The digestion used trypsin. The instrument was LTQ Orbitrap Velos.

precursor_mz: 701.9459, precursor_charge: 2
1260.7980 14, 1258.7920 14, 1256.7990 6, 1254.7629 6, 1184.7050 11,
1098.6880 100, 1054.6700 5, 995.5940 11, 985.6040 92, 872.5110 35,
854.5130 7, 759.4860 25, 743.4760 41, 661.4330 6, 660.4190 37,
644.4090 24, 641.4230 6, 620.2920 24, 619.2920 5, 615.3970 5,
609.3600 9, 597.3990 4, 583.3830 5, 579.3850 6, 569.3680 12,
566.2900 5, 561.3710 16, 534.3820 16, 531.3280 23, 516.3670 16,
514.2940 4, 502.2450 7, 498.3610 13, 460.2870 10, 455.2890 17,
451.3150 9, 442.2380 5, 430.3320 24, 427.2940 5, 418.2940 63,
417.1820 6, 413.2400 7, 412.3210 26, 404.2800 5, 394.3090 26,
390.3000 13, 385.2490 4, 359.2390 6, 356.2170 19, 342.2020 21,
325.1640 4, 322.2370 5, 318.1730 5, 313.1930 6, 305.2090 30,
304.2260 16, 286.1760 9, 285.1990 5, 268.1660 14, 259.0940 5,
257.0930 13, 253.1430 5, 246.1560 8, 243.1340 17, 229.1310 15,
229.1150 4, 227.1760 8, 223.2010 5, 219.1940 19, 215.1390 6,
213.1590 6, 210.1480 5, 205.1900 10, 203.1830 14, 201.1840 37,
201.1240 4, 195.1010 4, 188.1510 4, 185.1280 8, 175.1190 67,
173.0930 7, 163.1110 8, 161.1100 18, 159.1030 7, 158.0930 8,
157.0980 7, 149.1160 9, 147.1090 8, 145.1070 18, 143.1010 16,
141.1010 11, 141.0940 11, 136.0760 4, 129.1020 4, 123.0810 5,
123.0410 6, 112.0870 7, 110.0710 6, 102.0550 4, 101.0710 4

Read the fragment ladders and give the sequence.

The neutral mass of the precursor (m/z 701.9459, 2+) is 1401.877 Da.

y ladder as read from the C-terminus, with water plus a proton (19.018) as the base:
y1 175.1190: +156.1012 = R
y2 246.1560: +71.0370 = A
y3 359.2390: +113.0830 = L/I
y4 460.2870: +101.0480 = T
y5 531.3280: +71.0410 = A
y6 644.4090: +113.0810 = L/I
y7 743.4760: +99.0670 = V
y8 872.5110: +129.0350 = perhaps E
y9 985.6040: +113.0930 = L/I
MH+ exceeds the last y ion by 417.28, corresponding to L/I with the terminal +304.21

We read the b series from the N-terminus, starting from a proton (1.007):
b1 418.2940: +417.2867 = L/I with the terminal +304.21
b3 660.4190: +242.1250 = a gap that could be E + L/I
b4 759.4860: +99.0670 = V

Reading, N- to C-terminus: (itraq8)-LL<gap 129.0350>VLATLAR (unresolved stretches are given as masses). I and L are not distinguished.

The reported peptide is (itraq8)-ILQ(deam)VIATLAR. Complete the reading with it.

Q(deam) accounts for the 129.0350 gap (calc. 129.043).
The peptide's calculated mass is 1401.886 Da.

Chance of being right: 99%
Explained peaks: 112.09 (imm R-17), 158.09 (y1-17), 175.12 (y1), 229.13 (y2-17), 246.16 (y2), 268.17 (internal-IAT-18), 286.18 (internal-IAT), 342.20 (internal-LQ(deam)V), 359.24 (y3), 390.30 (a1), 413.24 (internal-Q(deam)VIA), 418.29 (b1), 455.29 (internal-LQ(deam)VI), 460.29 (y4), 514.29 (y5-17), 531.33 (y5), 644.41 (y6), 660.42 (b3), 743.48 (y7), 759.49 (b4), 854.51 (y8-18), 872.51 (y8), 985.60 (y9)